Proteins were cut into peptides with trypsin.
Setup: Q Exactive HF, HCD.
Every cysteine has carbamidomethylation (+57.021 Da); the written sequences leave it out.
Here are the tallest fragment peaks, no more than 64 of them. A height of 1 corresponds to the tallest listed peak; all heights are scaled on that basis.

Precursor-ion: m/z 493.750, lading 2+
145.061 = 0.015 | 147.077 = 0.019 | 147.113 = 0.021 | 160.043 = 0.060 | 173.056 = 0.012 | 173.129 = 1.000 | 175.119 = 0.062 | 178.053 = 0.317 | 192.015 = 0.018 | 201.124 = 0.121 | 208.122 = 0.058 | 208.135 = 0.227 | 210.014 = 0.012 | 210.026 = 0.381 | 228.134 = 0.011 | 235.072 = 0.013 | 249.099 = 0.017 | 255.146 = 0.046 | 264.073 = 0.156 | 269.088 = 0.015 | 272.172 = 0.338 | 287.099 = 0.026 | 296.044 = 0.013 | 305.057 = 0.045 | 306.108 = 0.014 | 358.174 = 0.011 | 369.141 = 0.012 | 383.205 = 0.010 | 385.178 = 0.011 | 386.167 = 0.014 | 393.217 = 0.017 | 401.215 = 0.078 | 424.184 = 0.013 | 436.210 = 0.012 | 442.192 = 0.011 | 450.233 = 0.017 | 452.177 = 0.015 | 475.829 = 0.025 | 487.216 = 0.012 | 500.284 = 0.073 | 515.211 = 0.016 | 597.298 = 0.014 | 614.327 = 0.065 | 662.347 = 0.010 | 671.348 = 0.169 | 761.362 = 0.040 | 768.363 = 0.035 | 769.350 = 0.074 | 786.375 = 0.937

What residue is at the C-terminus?
It is arginine (R).

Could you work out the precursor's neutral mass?
Evaluating 2 × (m/z − 1.00728) gives 985.485 Da.

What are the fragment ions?
145.061 = internal N(deam)G-CO, 173.056 = internal N(deam)G, 173.129 = a2, 175.119 = y1, 201.124 = b2, 255.146 = y2-NH3, 272.172 = y2, 287.099 = internal N(deam)GN, 383.205 = y3-H2O, 385.178 = y7-NH3++, 386.167 = internal N(deam)GNV, 401.215 = y3, 450.233 = y8++, 487.216 = b5, 500.284 = y4, 597.298 = y5-NH3, 614.327 = y5, 671.348 = y6, 768.363 = y7-H2O, 769.350 = y7-NH3, 786.375 = y7

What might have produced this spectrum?
SLN(deam)GNVEPR (very strong)

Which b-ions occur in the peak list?
b2 and b5.

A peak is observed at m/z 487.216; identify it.
m/z 487.216 is due to b5, that is, the first 5 residues (SLNGN), charge 1+.